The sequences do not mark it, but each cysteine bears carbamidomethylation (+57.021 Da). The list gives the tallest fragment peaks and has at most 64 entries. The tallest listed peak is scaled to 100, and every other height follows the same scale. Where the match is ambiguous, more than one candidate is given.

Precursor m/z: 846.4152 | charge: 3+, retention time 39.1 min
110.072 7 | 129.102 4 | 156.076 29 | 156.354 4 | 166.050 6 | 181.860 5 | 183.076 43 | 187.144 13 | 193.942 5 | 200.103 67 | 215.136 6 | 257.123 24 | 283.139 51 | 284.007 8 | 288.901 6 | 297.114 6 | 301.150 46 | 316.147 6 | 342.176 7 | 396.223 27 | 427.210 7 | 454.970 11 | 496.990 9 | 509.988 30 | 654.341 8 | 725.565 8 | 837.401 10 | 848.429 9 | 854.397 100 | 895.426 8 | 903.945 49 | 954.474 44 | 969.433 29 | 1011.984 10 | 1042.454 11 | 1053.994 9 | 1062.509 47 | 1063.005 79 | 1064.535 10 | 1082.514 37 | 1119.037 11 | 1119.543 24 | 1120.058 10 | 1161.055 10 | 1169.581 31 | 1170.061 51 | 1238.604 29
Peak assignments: 156.076 = y(1), 257.123 = y(2), 854.397 = y(7), 969.433 = y(8), 1082.514 = y(9), 1238.604 = y(11), 903.945 = y(16)²⁺, 954.474 = y(17)²⁺, 1011.984 = y(18)²⁺, 1062.509 = y(19)²⁺, 1119.037 = y(20)²⁺, 1169.581 = y(21)²⁺, 200.103 = b(2), 301.150 = b(3), 895.426 = y(16)-NH3²⁺, 1053.994 = y(19)-NH3²⁺, 1161.055 = y(21)-NH3²⁺, 183.076 = b(2)-NH3, 283.139 = b(3)-H2O, 396.223 = b(4)-H2O, 110.072 = imm H, 1063.005 = y(19)²⁺ iso1, 1119.543 = y(20)²⁺ iso1
Interpretation: AQTITDTPITQEGVLDPEQKDTH (0.99)
Modifications: none
Elemental formula: C107H173N29O42
Calculated monoisotopic mass: 2536.2293 Da
Bond coverage: 12 of 22
From protein: Outer dense fiber protein 4 (ODF4, Q2M2E3)

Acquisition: The sample was taken from Homo sapiens. MS/MS fragmentation: HCD.